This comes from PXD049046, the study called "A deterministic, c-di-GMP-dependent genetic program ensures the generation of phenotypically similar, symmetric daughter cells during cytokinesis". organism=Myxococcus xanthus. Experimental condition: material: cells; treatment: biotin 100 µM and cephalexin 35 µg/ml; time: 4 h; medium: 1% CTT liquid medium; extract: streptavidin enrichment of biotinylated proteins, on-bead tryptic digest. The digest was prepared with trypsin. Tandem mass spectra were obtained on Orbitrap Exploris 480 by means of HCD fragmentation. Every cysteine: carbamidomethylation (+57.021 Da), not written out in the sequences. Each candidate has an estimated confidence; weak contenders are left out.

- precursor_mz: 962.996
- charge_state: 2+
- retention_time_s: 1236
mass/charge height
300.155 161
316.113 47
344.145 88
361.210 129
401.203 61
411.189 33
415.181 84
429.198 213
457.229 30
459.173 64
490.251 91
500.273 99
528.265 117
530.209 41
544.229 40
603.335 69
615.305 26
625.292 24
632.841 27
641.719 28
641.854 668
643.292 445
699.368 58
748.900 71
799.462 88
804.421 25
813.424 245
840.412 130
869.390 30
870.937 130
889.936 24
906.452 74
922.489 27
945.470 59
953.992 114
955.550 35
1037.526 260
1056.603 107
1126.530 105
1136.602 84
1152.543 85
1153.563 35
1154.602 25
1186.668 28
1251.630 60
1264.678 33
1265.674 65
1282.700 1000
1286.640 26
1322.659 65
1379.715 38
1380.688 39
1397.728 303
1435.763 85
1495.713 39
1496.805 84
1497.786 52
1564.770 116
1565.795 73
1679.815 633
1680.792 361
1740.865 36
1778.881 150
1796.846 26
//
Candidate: LADEVDPETRPVLEDVK, 99%
Modifications: none
Intensity explained: 81%
Bonds covered: 14 of 16
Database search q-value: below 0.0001
Organism: Myxococcus xanthus
Observed mass: 1923.977 Da
Order not fixed by the main ion series: P7-E8, P11-V12
Peak assignments: 300.155 = b3, 316.113 = internal ADE, 344.145 = internal DEV, 361.210 = y3, 401.203 = a4, 411.189 = b4-H2O, 415.181 = internal ADEV, 429.198 = b4, 457.229 = internal VLED, 459.173 = internal DEVD, 490.251 = y4, 500.273 = a5, 528.265 = b5, 603.335 = y5, 632.841 = y11-H2O²⁺, 641.854 = y11²⁺, 643.292 = b6, 699.368 = y12²⁺, 748.900 = y13²⁺, 799.462 = y7, 804.421 = y14-H2O²⁺, 813.424 = y14²⁺, 840.412 = b15²⁺, 869.390 = b8, 870.937 = y15²⁺, 889.936 = b16²⁺, 906.452 = y16²⁺, 953.992 = parent-H2O²⁺, 955.550 = y8, 1056.603 = y9, 1126.530 = b10, 1264.678 = y11-H2O, 1265.674 = y11-NH3, 1282.700 = y11, 1322.659 = b12, 1379.715 = y12-H2O, 1380.688 = y12-NH3, 1397.728 = y12, 1496.805 = y13, 1564.770 = b14, 1679.815 = b15, 1740.865 = y15, 1778.881 = b16